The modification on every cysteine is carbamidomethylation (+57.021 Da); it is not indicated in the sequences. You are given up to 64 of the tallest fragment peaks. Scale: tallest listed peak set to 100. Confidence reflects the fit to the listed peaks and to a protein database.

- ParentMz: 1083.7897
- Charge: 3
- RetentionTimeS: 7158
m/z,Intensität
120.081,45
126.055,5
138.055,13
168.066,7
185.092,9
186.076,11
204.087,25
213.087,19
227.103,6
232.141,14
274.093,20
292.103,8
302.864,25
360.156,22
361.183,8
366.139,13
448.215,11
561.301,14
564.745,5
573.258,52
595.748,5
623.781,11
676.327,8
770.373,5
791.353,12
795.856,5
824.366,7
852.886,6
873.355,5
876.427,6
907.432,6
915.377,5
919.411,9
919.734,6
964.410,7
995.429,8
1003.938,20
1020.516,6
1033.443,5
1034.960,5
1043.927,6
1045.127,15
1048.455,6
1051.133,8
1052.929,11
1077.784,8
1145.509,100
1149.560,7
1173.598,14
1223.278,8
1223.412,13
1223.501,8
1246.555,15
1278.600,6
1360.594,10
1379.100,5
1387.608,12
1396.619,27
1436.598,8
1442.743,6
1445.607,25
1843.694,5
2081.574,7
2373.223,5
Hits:
#1 DPFPDVVHLEEQDS[Phospho]GGSNTPEQDDLSEGR (high)
Mods: phosphorylation on S14
Calculated mass: 3248.3419 Da
Precursor error: +1.7 ppm
Explained intensity: 66%
Bonds covered: 20 of 28
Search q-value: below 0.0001
Protein's organism: Homo sapiens
Order taken from the database: D1-P2, P4-V7, D13-G15, G16-S17, G28-R29
Fragment ions: 120.081 = immonium F | 185.092 = a2 | 213.087 = b2 | 227.103 = int PE | 232.141 = y2 | 360.156 = b3 | 361.183 = y3 | 448.215 = y4 | 561.301 = y5 | 564.745 = y10-NH3^2 | 573.258 = y10^2 | 623.781 = y11^2 | 676.327 = y6 | 770.373 = b7 | 791.353 = y7 | 795.856 = b14-H3PO4^2 | 824.366 = b15-H3PO4^2 | 852.886 = b16-H3PO4^2 | 873.355 = b15^2 | 907.432 = b8 | 919.411 = y8 | 1003.938 = b19-H3PO4^2 | 1020.516 = b9 | 1043.927 = b19-H2O^2 | 1048.455 = y9 | 1051.133 = p-H3PO4^3 | 1052.929 = b19^2 | 1077.784 = p-H2O^3 | 1145.509 = y10 | 1149.560 = b10 | 1246.555 = y11 | 1278.600 = b11 | 1360.594 = y12 | 1396.619 = y26-H3PO4^2 | 1445.607 = y26^2 | 1843.694 = y17

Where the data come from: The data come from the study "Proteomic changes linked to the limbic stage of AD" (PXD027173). In terms of species, the sample is from Homo sapiens. Experimental condition: material: brain tissue, entorhinal cortex; clinical group: Alzheimer's disease (Braak stage III-IV); extract: Fe(III)-IMAC phosphopeptide enrichment. The protease used was trypsin. The spectra come from Q Exactive HF, and fragmentation was by HCD.